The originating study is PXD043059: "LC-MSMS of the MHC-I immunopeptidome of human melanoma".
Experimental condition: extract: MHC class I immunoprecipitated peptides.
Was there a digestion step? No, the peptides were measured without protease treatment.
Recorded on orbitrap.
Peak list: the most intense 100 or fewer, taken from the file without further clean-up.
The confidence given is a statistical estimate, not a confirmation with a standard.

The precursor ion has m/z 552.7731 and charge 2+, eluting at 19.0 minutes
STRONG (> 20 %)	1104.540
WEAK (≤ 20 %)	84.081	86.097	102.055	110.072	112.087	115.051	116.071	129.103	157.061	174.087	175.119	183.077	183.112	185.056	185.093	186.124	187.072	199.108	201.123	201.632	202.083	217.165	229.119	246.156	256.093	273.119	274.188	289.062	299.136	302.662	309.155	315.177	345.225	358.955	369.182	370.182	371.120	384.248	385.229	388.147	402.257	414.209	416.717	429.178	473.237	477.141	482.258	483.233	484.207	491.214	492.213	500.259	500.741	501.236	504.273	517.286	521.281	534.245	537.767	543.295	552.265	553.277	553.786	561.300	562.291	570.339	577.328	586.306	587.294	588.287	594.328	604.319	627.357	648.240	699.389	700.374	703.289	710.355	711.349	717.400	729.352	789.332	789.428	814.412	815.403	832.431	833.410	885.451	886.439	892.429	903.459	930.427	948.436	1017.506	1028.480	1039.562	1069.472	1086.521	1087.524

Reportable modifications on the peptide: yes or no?
No reportable modification.

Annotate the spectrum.
mz,ion
175.119,y1
402.257,y3
517.286,y4
604.319,y5
302.662,y5²⁺
717.400,y6
832.431,y7
416.717,y7²⁺
903.459,y8
1017.506,y9
202.083,b2
273.119,b3
388.147,b4
501.236,b5
703.289,b7
930.427,b9
384.248,y3-H2O
385.229,y3-NH3
500.259,y4-NH3
586.306,y5-H2O
587.294,y5-NH3
699.389,y6-H2O
700.374,y6-NH3
814.412,y7-H2O
815.403,y7-NH3
885.451,y8-H2O
886.439,y8-NH3
500.741,y9-NH3²⁺
185.056,b2-NH3
256.093,b3-NH3
371.120,b4-NH3
484.207,b5-NH3
174.087,a2
473.237,a5
1104.540,prec
86.097,imm(L/I)
112.087,imm(R-NH3)

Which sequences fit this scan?
SNADISDARR, near certain, 99%

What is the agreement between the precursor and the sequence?
We calculate m/z 552.7733, so the error is -0.3 ppm.

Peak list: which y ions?
y1, y3, y4, y5, y6, y7, y8 and y9.

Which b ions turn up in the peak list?
b2, b3, b4, b5, b7 and b9.

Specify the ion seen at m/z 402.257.
At m/z 402.257 the ion is y3, which denotes the last 3 residues (ARR), charge 1+.